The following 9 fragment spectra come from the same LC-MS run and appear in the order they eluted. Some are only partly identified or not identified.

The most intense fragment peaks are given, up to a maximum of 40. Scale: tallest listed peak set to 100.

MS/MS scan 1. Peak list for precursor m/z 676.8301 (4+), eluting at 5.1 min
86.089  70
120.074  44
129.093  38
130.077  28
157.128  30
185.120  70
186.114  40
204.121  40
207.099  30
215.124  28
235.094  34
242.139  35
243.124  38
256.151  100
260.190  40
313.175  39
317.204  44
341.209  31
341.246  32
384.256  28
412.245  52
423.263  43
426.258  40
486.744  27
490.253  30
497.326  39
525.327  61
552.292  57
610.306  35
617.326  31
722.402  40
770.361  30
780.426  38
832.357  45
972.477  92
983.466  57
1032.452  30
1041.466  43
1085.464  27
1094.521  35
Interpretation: no peptide assigned

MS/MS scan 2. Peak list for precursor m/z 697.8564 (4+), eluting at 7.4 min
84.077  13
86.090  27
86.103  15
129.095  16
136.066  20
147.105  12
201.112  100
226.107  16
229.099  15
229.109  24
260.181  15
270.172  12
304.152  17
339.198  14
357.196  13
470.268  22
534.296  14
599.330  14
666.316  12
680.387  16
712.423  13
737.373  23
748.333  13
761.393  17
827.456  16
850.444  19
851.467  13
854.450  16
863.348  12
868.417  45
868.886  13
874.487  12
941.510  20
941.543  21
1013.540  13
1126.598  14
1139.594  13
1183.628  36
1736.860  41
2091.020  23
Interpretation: DILDKIELIGN(+0.98)ENHGLYLADQYIK, probability 55%; else DILDKIELIGNEN(+0.98)HGLYLADQYIK, probability 25%
Peak assignments (best match):
  737.373 y6
  1013.540 y8
  1126.598 y9
  1183.628 y10
  868.417 y15++
  2091.020 y18
  827.456 b7
  534.296 y4-NH3
  680.387 b6-H2O

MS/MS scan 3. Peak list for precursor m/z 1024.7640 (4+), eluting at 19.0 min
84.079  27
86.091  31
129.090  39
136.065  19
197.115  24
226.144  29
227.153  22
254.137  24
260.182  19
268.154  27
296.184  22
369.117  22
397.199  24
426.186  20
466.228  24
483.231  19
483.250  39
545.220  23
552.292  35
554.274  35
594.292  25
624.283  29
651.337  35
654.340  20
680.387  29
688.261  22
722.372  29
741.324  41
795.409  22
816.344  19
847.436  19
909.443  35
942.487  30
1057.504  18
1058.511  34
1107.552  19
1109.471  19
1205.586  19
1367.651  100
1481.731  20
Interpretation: EEPKQEPAPVVEEKPAVESGTIIASIYFDFDKYEIK, probability 30%; else EEPKQEPAPVVEEKPAIESGTIIASVYFDFDKYEIK, probability 25%; else QEPKQEPAPVVEEKPAVESGTIIASIYFDFDKYEIK at M+1, probability 5%
Peak assignments (best match):
  552.292 y4
  680.387 y5
  795.409 y6
  942.487 y7
  1057.504 y8
  1367.651 y10
  741.324 b6
  909.443 b8
  466.228 b4-H2O
  594.292 b5-H2O
  1107.552 b21-H2O++
  483.250 internal-EPKQ
  554.274 internal-PVVEE
  651.337 internal-PKQEPA
  84.079 imm(K-NH3)

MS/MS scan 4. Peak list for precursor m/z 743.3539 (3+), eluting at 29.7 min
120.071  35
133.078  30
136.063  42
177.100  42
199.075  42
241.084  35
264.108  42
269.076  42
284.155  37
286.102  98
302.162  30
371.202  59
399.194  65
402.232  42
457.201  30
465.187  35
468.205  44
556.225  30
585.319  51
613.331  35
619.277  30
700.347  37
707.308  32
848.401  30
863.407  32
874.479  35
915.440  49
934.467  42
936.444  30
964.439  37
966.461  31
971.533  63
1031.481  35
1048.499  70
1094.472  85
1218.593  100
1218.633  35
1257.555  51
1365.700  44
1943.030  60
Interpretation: (+57.02)-NNLYGMIFGLNSFDITSHK, probability 40%
Peak assignments:
  371.202 y3
  700.347 y6
  934.467 y8
  1048.499 y9
  1218.593 y11
  1365.700 y12
  915.440 y16++
  399.194 b3
  619.277 b5
  863.407 b7
  177.100 y3-H2O++
  1031.481 y9-NH3

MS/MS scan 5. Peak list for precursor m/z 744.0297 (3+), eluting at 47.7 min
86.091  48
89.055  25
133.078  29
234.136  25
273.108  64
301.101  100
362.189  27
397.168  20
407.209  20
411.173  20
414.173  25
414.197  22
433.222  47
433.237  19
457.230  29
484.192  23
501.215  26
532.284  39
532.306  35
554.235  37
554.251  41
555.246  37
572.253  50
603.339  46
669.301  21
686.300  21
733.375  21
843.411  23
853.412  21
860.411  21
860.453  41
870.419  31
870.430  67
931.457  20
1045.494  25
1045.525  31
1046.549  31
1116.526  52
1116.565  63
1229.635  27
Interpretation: NE(+57.02)ISAIQGMIANAQEAVAQSK, probability 15%; else (+57.02)-NEISAIQGMIANAQEAVAQSK, probability 15%
Peak assignments (best match):
  433.237 y4
  532.306 y5
  603.339 y6
  860.453 y8
  1045.525 y10
  1116.565 y11
  1229.635 y12
  414.197 b3
  870.430 b8
  843.411 y8-NH3
  397.168 b3-NH3
  554.251 b5-H2O
  555.246 b5-NH3
  853.412 b8-NH3

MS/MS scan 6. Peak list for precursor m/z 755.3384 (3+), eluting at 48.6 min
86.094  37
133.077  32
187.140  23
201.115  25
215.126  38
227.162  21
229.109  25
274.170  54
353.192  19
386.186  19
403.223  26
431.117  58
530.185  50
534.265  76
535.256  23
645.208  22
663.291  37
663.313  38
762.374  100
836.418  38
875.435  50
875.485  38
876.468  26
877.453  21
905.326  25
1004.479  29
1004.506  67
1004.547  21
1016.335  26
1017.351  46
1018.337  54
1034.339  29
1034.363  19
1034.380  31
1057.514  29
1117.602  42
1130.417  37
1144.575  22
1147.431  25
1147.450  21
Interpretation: QD(+57.02)M(+15.99)VDDQELLELVEMEVR, probability 20%; else (+57.02)-QDM(+15.99)VDDQELLELVEMEVR, probability 5%
Peak assignments (best match):
  403.223 y3
  534.265 y4
  663.313 y5
  762.374 y6
  1004.506 y8
  1117.602 y9
  905.326 b7
  1034.380 b8
  1147.450 b9
  431.117 b3-NH3
  530.185 b4-NH3
  645.208 b5-NH3
  1017.351 b8-NH3
  1130.417 b9-NH3
  86.094 imm(L/I)

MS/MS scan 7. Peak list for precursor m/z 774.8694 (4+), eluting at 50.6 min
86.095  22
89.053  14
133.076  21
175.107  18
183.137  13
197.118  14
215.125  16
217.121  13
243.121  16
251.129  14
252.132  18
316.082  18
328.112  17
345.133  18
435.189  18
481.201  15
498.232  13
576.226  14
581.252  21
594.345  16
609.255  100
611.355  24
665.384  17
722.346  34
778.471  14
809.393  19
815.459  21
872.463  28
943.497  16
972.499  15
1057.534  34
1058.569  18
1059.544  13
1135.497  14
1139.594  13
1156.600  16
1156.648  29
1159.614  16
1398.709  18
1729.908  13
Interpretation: HIDN(+0.98)QISQESVDSMIEIVNANFSLVHR, probability 50%
Peak assignments:
  611.355 y5
  872.463 y7
  943.497 y8
  1057.534 y9
  1156.600 y10
  1398.709 y12
  1729.908 y15
  972.499 y17++
  481.201 b4
  609.255 b5
  722.346 b6
  809.393 b7
  594.345 y5-NH3
  1139.594 y10-NH3
  1135.497 b10-H2O
  86.095 imm(L/I)

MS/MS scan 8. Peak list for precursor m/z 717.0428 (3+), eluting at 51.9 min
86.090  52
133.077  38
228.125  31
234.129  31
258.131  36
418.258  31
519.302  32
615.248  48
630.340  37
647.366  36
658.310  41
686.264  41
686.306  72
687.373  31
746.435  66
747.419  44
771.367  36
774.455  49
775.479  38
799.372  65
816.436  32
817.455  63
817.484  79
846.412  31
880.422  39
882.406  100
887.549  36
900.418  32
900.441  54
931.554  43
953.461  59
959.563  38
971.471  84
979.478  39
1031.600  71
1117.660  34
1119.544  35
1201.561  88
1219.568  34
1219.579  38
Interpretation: none found

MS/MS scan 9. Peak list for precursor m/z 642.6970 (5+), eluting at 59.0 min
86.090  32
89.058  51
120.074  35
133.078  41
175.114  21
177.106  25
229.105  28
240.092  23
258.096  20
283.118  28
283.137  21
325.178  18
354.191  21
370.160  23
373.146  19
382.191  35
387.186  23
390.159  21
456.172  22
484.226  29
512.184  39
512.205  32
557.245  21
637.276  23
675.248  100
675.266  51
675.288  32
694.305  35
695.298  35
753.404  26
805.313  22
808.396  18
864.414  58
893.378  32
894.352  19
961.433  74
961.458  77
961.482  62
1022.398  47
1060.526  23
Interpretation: (+57.02)-NPENYFAEVEQAAFTPANVVPGIGYSPDR, probability 35%
Peak assignments:
  175.114 y1
  637.276 y5
  694.305 y6
  864.414 y8
  961.482 y9
  1060.526 y10
  512.205 b4
  675.266 b5
  893.378 b7
  1022.398 b8
  229.105 y4-NH3++
  805.313 b6-NH3
  283.137 internal-PAN

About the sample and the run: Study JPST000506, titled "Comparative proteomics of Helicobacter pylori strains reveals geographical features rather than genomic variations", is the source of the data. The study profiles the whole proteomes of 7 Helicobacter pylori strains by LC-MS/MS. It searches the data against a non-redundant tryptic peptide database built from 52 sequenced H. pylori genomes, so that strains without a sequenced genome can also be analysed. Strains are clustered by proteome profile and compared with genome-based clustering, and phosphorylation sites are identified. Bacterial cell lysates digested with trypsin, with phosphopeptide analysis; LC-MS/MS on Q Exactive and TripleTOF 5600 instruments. Experimental condition: organism: Helicobacter pylori. The sample was digested using trypsin.